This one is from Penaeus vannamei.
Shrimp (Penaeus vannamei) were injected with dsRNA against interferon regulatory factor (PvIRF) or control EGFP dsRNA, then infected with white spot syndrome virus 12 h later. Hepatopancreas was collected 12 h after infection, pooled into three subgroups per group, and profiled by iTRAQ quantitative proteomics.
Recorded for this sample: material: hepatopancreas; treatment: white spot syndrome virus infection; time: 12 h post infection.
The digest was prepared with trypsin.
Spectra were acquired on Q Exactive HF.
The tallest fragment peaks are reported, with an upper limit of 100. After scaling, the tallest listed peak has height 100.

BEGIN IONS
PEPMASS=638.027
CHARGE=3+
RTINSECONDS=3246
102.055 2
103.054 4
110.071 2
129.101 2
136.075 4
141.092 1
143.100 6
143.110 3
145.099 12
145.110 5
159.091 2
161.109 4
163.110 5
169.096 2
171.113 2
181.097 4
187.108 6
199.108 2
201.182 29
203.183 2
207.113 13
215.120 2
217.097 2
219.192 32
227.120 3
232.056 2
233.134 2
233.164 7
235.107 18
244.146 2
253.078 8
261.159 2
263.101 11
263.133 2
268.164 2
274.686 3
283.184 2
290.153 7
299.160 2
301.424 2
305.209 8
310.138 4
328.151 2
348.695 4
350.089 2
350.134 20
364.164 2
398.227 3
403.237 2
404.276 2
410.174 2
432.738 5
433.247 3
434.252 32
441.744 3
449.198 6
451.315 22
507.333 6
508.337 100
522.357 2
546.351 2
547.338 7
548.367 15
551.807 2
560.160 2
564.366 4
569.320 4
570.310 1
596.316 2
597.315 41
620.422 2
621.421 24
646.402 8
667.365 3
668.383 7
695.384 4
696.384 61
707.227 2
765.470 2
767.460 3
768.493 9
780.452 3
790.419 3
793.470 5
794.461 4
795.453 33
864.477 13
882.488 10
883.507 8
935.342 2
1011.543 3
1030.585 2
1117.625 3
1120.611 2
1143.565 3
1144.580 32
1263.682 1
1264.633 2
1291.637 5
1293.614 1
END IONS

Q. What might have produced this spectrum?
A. (itraq8)-EYVVSFDFLGK(itraq8)
Estimated confidence: confident

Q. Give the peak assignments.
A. {"y2": 508.34, "b3": 696.38, "b2": 597.32, "b4": 795.45, "b7": 1144.58, "b1": 434.25, "y3": 621.42, "y1": 451.32, "internal SFD": 350.13, "internal SF": 235.11, "b5-H2O": 864.48, "internal SF-CO": 207.11, "internal FD": 263.10, "b5": 882.49, "y4": 768.49, "tag ion": 305.21, "y5": 883.51, "a3": 668.38, "internal FL-CO": 233.16, "internal VS": 187.11, "internal VSFD": 449.20, "b8": 1291.64, "Imm-Y": 136.08, "a2": 569.32, "y7": 1117.63, "a4": 767.46, "b6-H2O": 1011.54, "internal VS-H2O": 169.10, "y6": 1030.59, "internal FL": 261.16, "internal SF-H2O": 217.10, "internal LG": 171.11, "Imm-E": 102.06}

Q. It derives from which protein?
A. DNA topoisomerase I (C7M84_013307, A0A3R7LZ58), residues 459 to 469.